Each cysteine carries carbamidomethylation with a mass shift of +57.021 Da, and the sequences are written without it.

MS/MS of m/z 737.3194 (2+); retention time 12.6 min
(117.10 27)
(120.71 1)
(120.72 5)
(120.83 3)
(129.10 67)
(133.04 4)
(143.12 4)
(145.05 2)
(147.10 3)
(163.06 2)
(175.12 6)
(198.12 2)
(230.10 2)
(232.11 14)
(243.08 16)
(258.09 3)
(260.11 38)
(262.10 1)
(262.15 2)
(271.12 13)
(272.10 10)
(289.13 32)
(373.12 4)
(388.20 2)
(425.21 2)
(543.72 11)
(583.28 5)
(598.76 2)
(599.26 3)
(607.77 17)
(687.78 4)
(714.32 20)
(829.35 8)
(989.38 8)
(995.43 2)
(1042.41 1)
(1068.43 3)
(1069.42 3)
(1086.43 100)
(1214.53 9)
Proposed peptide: VCKPCDMGTYSR
Chance of being right: 99%
PTMs: only the fixed ones | Monoisotopic mass: 1472.6210 Da | Bonds covered: 10 of 11 | Observed mass: 1472.624 Da | Residues whose order the peaks leave open: G8-T9
Peak identities: 133.04 [imm(C(cam))] | 175.12 [y1] | 230.10 [int(PC-CO)] | 232.11 [a2] | 258.09 [int(PC)] | 260.11 [b2] | 262.15 [y2] | 289.13 [int(CK)] | 373.12 [int(PCD)] | 388.20 [b3] | 425.21 [y3] | 543.72 [y9++] | 583.28 [y5] | 598.76 [y10-H2O++] | 599.26 [y10-NH3++] | 607.77 [y10++] | 687.78 [y11++] | 714.32 [y6] | 829.35 [y7] | 989.38 [y8] | 1068.43 [y9-H2O] | 1086.43 [y9] | 1214.53 [y10]

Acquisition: The sample under study is from Chlamydomonas reinhardtii. The study asks how different transition zone proteins control the protein composition of cilia in Chlamydomonas reinhardtii. Cilia were isolated from wild type and three transition zone mutants (tctn1, cep290, nphp4) and profiled by label-free proteomics. The sample: strain: 21gr (CC-1690, mt+); genotype: wild type; material: cilia. Proteolysis: trypsin. These are HCD spectra acquired on Q Exactive HF.